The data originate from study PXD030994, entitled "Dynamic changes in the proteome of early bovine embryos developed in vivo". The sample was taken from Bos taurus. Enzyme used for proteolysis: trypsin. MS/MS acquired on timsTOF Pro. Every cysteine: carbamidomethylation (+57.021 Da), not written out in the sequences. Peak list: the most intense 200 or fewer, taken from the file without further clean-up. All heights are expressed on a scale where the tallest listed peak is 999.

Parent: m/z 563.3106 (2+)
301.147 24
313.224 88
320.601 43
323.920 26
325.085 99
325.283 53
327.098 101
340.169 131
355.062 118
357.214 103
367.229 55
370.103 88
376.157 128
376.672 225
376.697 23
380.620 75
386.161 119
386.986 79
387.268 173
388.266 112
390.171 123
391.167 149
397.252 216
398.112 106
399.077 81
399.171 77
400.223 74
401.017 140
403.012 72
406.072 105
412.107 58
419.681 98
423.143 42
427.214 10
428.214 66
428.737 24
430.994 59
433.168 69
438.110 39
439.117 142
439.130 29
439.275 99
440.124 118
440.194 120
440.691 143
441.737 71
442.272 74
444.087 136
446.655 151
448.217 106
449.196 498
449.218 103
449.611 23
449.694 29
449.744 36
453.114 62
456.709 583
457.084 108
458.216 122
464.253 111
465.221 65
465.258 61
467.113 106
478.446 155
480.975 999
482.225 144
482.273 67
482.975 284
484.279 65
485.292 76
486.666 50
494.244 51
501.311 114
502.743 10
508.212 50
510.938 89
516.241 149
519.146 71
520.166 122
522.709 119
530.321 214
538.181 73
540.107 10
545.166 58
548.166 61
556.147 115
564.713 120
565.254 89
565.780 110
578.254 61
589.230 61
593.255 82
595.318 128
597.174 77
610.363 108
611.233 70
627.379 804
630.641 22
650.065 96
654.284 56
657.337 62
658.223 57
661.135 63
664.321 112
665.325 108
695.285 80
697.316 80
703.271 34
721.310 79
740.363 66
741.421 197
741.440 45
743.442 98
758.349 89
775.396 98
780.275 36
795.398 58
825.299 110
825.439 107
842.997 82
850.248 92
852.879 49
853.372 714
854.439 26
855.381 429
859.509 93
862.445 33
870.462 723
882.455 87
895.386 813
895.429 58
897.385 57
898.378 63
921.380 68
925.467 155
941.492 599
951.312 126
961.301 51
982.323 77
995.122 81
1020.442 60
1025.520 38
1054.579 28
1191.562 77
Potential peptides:
1. ALAENPGLVNK | confident, 99%
Modifications: none
Molecular formula: C49H84N14O16
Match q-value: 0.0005
Order not shown by the fragments: G7-K11
Peak labels:
m/z 627.379: y(6)
m/z 870.462: y(8)
m/z 941.492: y(9)
m/z 530.321: y(5)
m/z 741.421: y(7)
m/z 482.225: b(5)-NH3
m/z 1054.579: y(10)